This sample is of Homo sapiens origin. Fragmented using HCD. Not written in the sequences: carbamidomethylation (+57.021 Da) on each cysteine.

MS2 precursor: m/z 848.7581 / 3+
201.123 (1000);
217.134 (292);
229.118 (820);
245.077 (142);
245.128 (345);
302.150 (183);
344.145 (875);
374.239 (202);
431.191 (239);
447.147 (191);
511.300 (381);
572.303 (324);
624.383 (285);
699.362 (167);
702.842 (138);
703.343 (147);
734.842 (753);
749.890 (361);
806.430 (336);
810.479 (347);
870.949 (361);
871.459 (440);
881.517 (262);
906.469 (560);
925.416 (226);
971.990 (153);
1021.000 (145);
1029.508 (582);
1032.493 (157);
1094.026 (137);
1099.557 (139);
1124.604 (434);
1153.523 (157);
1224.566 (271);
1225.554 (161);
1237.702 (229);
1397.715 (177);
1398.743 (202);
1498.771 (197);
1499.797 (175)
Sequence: (+43.01)-SKVEDMAELTCLNEASVLHNLK
Conf.: 90%
Other possibilities: SK(+43.01)VEDMAELTCLNEASVLHNLK (prob. 10%)
These differ only in where the modification sits.
Precursor error: +6.5 ppm; Intensity explained: 64%; Cleavages seen: 15 of 21; Order not shown by the fragments: S1-V3, N13-E14, S16-V17, N20-K22
Marked peaks, taking the likeliest candidate: 201.12 (VE-CO internal), 344.15 (VED internal), 229.12 (VE internal), 1029.51 (y(18)++), 906.47 (y(16)++), 1124.60 (y(10)), 511.30 (y(4)), 870.95 (y(15)++), 749.89 (y(13)++), 810.48 (y(7)), 806.43 (y(14)++), 624.38 (y(5)), 881.52 (y(8)), 1237.70 (y(11)), 374.24 (y(3)), 1498.77 (y(13)), 1397.72 (y(12)), 699.36 (y(12)++), 971.99 (y(17)++), 1021.00 (y(18)-NH3++), 245.08 (ED internal), 1094.03 (y(19)++)